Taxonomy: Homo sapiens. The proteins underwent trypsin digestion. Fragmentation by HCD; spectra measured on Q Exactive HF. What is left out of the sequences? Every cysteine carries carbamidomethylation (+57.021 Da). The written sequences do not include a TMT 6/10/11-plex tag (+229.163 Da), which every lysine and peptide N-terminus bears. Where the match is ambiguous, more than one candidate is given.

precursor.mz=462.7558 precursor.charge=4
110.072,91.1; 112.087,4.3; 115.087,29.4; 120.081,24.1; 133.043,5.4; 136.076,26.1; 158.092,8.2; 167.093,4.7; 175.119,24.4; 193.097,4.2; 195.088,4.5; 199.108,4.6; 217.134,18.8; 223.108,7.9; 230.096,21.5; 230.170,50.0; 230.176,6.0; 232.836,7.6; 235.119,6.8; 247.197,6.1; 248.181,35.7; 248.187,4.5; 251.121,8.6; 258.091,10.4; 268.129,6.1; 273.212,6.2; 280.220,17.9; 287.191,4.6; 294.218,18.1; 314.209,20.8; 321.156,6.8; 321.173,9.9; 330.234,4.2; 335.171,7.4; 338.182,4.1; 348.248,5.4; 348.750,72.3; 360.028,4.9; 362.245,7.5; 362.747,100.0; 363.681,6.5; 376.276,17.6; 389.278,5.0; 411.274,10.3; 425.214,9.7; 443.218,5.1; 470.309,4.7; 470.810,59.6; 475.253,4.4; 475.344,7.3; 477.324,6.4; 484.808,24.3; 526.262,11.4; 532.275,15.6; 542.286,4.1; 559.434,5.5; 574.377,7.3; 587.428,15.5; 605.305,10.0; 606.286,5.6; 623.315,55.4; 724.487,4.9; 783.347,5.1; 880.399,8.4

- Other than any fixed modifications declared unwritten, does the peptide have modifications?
  No, none to report.

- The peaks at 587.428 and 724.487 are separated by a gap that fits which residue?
  Observed 137.059, residue mass 137.059, matched to histidine (H).

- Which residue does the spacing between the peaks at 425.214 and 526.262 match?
  That is a gap of 101.048, so it matches threonine (T) (residue mass 101.048).

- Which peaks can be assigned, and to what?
  y_1 +R 175.119
y_2 +Y 338.182
y_3 +S 425.214
y_4 +T 526.262
y_5 +P 623.315
y_6 +C 783.347
y_7 +P 880.399
b_1 +K 587.428
b_1^2 294.218
b_2 +H 724.487
b_2^2 362.747
b_3^2 +P 411.274
b_4^2 +F 484.808
y_1-NH3 158.092
y_2-NH3 321.156
y_5-H2O 605.305
y_5-NH3 606.286
a_1 559.434
int(PT) 199.108
int(PC-CO) 230.096
int(HP) 235.119
int(PC) 258.091
imm H 110.072
imm R-NH3 112.087
imm F 120.081
imm C(cam) 133.043
imm Y 136.076
whole tag 230.170

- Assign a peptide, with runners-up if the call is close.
  KHPFPCPTSYR - very high, 99%

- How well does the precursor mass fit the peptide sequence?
  From the calculated m/z, 462.7552, an error of +1.2 ppm follows.